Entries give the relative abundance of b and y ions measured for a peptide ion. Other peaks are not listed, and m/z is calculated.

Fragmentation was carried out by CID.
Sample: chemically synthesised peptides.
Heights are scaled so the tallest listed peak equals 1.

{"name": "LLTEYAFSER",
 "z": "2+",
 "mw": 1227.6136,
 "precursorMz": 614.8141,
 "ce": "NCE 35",
 "mass_to_charge": [175.12,227.18,304.16,305.15,328.22,386.68,391.19,451.21,457.27,501.73,538.26,558.27,609.30,620.33,691.37,772.36,838.43,901.41,925.47,1002.45,1054.51,1115.54],
 "h": [0.01,0.16,0.05,0.01,0.08,0.01,0.24,0.01,0.09,0.30,0.34,0.03,0.25,0.03,0.15,0.49,0.11,0.21,0.03,1.00,0.02,0.02],
 "ann": ["y1","b2","y2","y5^2","b3","y6^2","y3","y7^2","b4","y8^2","y4","y9^2","y5","b5","b6","y6","b7","y7","b8","y8","b9","y9"]}

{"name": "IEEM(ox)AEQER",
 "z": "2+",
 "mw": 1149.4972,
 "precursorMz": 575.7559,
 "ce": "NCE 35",
 "mass_to_charge": [175.12,243.13,304.16,316.65,372.18,390.17,432.22,454.69,519.21,519.21,561.26,590.25,632.30,719.29,779.34,847.35,908.38,976.39,1037.42],
 "h": [0.04,0.37,0.19,0.01,0.11,0.03,0.38,0.39,0.26,0.26,0.35,0.07,0.48,0.13,0.34,0.09,1.00,0.07,0.09],
 "ann": ["y1","b2","y2","y5^2","b3","y6^2","y3","y7^2","b4","y8^2","y4","b5","y5","b6","y6","b7","y7","b8","y8"]}

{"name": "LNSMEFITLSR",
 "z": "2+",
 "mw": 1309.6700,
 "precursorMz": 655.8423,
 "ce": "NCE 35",
 "mass_to_charge": [228.13,262.15,295.19,315.17,375.24,433.24,446.21,476.28,542.28,575.25,589.37,599.30,722.32,736.44,835.40,865.48,936.45,996.52,1049.53,1083.55,1136.57,1197.59],
 "h": [0.23,0.25,0.01,0.15,0.27,0.01,0.06,1.00,0.07,0.15,0.49,0.09,0.15,0.76,0.26,0.72,0.10,0.29,0.13,0.90,0.04,0.04],
 "ann": ["b2","y2","y5^2","b3","y3","y7^2","b4","y4","y9^2","b5","y5","y10^2","b6","y6","b7","y7","b8","y8","b9","y9","b10","y10"]}

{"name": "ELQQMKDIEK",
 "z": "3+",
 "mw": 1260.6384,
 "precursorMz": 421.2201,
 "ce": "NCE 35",
 "mass_to_charge": [147.11,195.12,243.13,252.64,276.16,316.68,371.19,382.20,389.24,437.21,446.23,493.75,499.25,504.27,510.26,558.27,630.29,632.36,758.39,763.40],
 "h": [0.02,0.01,0.01,0.01,0.01,0.12,0.02,0.21,0.03,0.06,1.00,0.01,0.01,0.06,0.24,0.01,0.01,0.01,0.01,0.01],
 "ann": ["y1","y3^2","b2","y4^2","y2","y5^2","b3","y6^2","y3","b7^2","y7^2","b8^2","b4","y4","y8^2","b9^2","b5","y5","b6","y6"]}

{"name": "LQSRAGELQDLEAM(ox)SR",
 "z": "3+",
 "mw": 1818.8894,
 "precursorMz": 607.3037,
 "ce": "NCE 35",
 "mass_to_charge": [175.12,205.10,240.62,242.15,243.15,262.15,305.14,307.17,329.18,361.68,371.70,409.19,419.19,428.24,480.22,483.22,485.28,492.27,539.76,549.78,556.32,606.32,609.27,613.34,632.80,668.31,670.84,706.36,722.35,742.38,746.36,779.88,789.88,823.40,837.38,853.91,855.47,965.44,983.53,1078.52,1098.55,1211.64,1264.58,1335.62,1340.68],
 "h": [0.01,0.01,0.01,0.16,0.04,0.10,0.01,0.01,0.01,0.08,0.05,0.19,0.11,0.16,0.82,0.39,0.07,0.61,0.14,1.00,0.04,0.01,0.02,0.03,0.01,0.04,0.63,0.21,0.41,0.34,0.02,0.17,0.82,0.06,0.81,0.08,0.24,0.12,0.10,0.01,0.09,0.02,0.01,0.01,0.01],
 "ann": ["y1","y3^2","y4^2","b2","b4^2","y2","y5^2","b6^2","b3","y6^2","b7^2","y3","y7^2","b8^2","y4","y8^2","b4","b9^2","y9^2","b10^2","b5","b11^2","y5","b6","y11^2","y12^2","b12^2","b13^2","y6","b7","y13^2","b14^2","y14^2","b15^2","y7","y15^2","b8","y8","b9","y9","b10","b11","y11","y12","b12"]}

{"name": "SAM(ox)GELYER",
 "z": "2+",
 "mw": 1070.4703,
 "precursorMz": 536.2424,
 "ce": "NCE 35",
 "mass_to_charge": [159.08,175.12,290.66,304.16,306.11,355.18,363.13,457.21,467.22,492.18,492.73,580.31,605.26,709.35,766.37,768.32,897.37,913.41,984.45],
 "h": [0.01,0.03,0.01,0.09,0.06,0.01,0.02,1.00,0.20,0.13,0.13,0.22,0.08,0.06,0.56,0.05,0.04,0.13,0.01],
 "ann": ["b2","y1","y4^2","y2","b3","y5^2","b4","y7^2","y3","b5","y8^2","y4","b6","y5","y6","b7","b8","y7","y8"]}

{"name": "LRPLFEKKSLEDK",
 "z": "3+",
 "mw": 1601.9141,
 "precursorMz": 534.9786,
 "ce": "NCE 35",
 "mass_to_charge": [184.13,196.09,252.64,262.14,270.19,296.15,314.20,360.20,367.25,378.72,391.18,424.25,442.77,480.33,488.77,504.27,506.82,550.33,562.30,591.30,606.88,618.85,627.40,667.37,671.40,719.39,728.91,745.42,756.44,847.49,884.54,976.53,1012.63,1099.66,1123.60,1212.75,1236.68],
 "h": [0.01,0.01,0.01,0.23,0.10,0.01,0.01,0.07,0.01,0.01,0.02,0.38,0.02,0.11,0.03,0.06,0.12,0.04,0.02,0.31,0.05,0.01,0.13,0.13,0.60,0.27,1.00,0.04,0.43,0.03,0.21,0.01,0.01,0.01,0.01,0.01,0.01],
 "ann": ["b3^2","y3^2","y4^2","y2","b2","y5^2","b5^2","y6^2","b3","b6^2","y3","y7^2","b7^2","b4","y8^2","y4","b8^2","b9^2","y9^2","y5","b10^2","y10^2","b5","y11^2","b11^2","y6","b12^2","y12^2","b6","y7","b7","y8","b8","b9","y9","b10","y10"]}

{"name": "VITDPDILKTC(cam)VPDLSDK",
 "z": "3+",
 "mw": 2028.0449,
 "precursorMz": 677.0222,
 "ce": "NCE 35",
 "mass_to_charge": [213.16,231.63,262.14,289.15,314.21,337.67,349.17,387.21,429.23,462.26,467.22,498.29,517.74,526.29,577.28,581.79,628.83,638.33,641.31,674.34,694.88,726.89,752.39,754.40,773.40,784.41,800.92,858.43,867.48,884.46,908.95,933.43,941.98,965.50,995.58,1034.48,1096.62,1162.58,1256.66,1275.66,1355.72,1452.78],
 "h": [0.03,0.01,0.01,0.01,0.01,0.01,0.01,0.01,0.02,0.03,0.01,0.01,0.01,0.01,0.01,0.02,0.02,0.03,0.02,0.01,0.02,0.01,0.01,0.02,0.02,0.01,0.23,0.08,0.01,0.01,1.00,0.01,0.01,0.03,0.01,0.01,0.01,0.01,0.01,0.01,0.01,0.01],
 "ann": ["b2","y4^2","y2","y5^2","b3","y6^2","y3","y7^2","b4","y4","y8^2","b9^2","y9^2","b5","y5","y10^2","b11^2","y11^2","b6","y6","y12^2","b13^2","y13^2","b7","y7","b14^2","y14^2","y15^2","b8","b16^2","y16^2","y8","b17^2","y17^2","b9","y9","b10","y10","b11","y11","b12","b13"]}

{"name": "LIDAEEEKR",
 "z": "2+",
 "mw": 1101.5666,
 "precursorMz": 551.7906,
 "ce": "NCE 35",
 "mass_to_charge": [175.12,227.18,281.15,303.21,342.20,345.67,381.19,413.24,432.26,438.71,464.73,495.25,561.30,671.32,690.34,761.38,800.37,876.41,928.46,989.49],
 "h": [0.05,0.11,0.01,0.32,0.14,0.01,0.15,0.02,0.09,0.68,0.01,0.29,0.15,0.02,0.21,0.29,0.11,1.00,0.01,0.02],
 "ann": ["y1","b2","y4^2","y2","b3","y5^2","y6^2","b4","y3","y7^2","b8^2","y8^2","y4","b6","y5","y6","b7","y7","b8","y8"]}

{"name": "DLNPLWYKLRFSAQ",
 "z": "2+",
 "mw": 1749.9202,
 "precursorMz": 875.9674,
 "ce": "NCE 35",
 "mass_to_charge": [305.15,343.16,425.25,440.21,452.21,506.78,553.30,572.31,599.82,608.32,650.36,656.36,704.89,721.40,739.38,761.91,767.41,802.93,818.45,849.49,902.44,1012.56,1030.54,1143.62,1198.64,1299.72,1311.72,1408.77,1446.79,1522.82,1533.82,1604.86],
 "h": [0.01,0.04,0.01,0.07,0.04,0.01,0.08,0.01,0.09,0.28,0.07,0.02,1.00,0.35,0.15,0.32,0.06,0.16,0.47,0.30,0.08,0.58,0.01,0.11,0.33,0.09,0.05,0.14,0.02,0.01,0.01,0.02],
 "ann": ["y3","b3","y7^2","b4","y4","y8^2","b5","b9^2","y9^2","y5","b10^2","y10^2","y11^2","y6","b6","y12^2","b12^2","b13^2","y13^2","y7","b7","y8","b8","b9","y9","b10","y10","y11","b11","y12","b12","b13"]}

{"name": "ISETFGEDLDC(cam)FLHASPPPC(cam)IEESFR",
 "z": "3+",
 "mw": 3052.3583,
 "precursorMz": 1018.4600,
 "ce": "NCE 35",
 "mass_to_charge": [330.17,334.16,390.70,409.22,431.21,470.71,519.24,538.26,567.77,578.28,616.29,635.30,659.81,667.30,695.33,763.86,764.35,780.39,832.87,868.39,879.37,893.93,911.90,940.42,960.43,973.95,992.46,1031.46,1037.47,1057.48,1088.00,1107.48,1134.52,1137.50,1194.04,1231.58,1267.51,1318.61,1323.08,1366.60,1389.65,1414.58,1440.13,1526.71,1527.67,1639.79,1664.73,1735.76,1786.86,1822.80,1919.85,1946.89],
 "h": [0.01,0.02,0.01,0.04,0.05,0.02,0.13,0.06,0.30,0.07,1.00,0.04,0.06,0.08,0.03,0.21,0.21,0.06,0.05,0.10,0.09,0.15,0.35,0.06,0.10,0.18,0.08,0.14,0.16,0.02,0.19,0.09,0.32,0.02,0.04,0.83,0.01,0.15,0.03,0.01,0.11,0.01,0.02,0.03,0.06,0.01,0.02,0.01,0.01,0.38,0.01,0.01],
 "ann": ["b3","y5^2","y6^2","y3","b4","y7^2","y8^2","y4","y9^2","b5","y10^2","b6","y11^2","y5","y12^2","y13^2","b7","y6","b14^2","b15^2","b8","y15^2","b16^2","y7","b17^2","y16^2","b9","y17^2","y8","b19^2","y18^2","b10","y9","b20^2","b21^2","y10","b11","y11","b23^2","b24^2","y12","b12","b25^2","y13","b13","y14","b14","b15","y15","b16","b17","y16"]}

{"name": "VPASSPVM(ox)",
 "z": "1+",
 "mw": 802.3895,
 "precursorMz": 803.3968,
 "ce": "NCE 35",
 "mass_to_charge": [265.12,268.17,355.20,362.17,442.23,449.21,536.24,539.28,607.28,638.35,704.33],
 "h": [0.04,0.01,0.03,0.91,0.41,0.26,0.14,0.10,0.07,1.00,0.30],
 "ann": ["y2","b3","b4","y3","b5","y4","y5","b6","y6","b7","y7"]}

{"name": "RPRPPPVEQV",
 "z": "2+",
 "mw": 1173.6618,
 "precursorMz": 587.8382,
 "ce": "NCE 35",
 "mass_to_charge": [246.14,254.16,351.21,375.19,400.75,410.26,461.26,465.27,474.26,507.32,509.79,529.30,571.31,604.37,668.36,701.42,765.41,800.49,921.52,929.53,1018.57,1057.59],
 "h": [0.08,0.34,0.15,0.10,0.09,0.33,0.01,1.00,0.09,0.07,0.02,0.44,0.09,0.01,0.08,0.01,0.75,0.02,0.31,0.03,0.25,0.01],
 "ann": ["y2","b2","b6^2","y3","b7^2","b3","y8^2","b8^2","y4","b4","y9^2","b9^2","y5","b5","y6","b6","y7","b7","y8","b8","y9","b9"]}